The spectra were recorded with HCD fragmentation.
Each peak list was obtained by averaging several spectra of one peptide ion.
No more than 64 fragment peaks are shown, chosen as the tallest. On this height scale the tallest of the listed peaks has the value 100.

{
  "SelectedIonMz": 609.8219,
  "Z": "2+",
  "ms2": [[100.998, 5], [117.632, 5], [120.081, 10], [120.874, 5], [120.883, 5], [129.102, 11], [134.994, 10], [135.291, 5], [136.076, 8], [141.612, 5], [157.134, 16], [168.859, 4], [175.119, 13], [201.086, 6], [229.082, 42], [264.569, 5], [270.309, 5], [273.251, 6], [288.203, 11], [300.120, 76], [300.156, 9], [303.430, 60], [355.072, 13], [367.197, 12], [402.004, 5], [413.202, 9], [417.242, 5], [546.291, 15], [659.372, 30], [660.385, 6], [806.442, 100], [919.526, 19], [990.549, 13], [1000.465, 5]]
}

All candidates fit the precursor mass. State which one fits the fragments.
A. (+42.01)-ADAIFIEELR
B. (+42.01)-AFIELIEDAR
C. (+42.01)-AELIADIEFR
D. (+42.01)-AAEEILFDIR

Candidate A. Totals of matched b and y ions: 10 for A, 1 for B, 1 for C and 2 for D.

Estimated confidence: 0.99
Fragment assignments: immonium F at 120.081, y1 at 175.119, a2 at 201.086, b2 at 229.082, y2 at 288.203, b3 at 300.120, int(DAI) at 300.156, b4 at 413.202, y3 at 417.242, y4 at 546.291, y5 at 659.372, y5 isotope at 660.385, y6 at 806.442, y7 at 919.526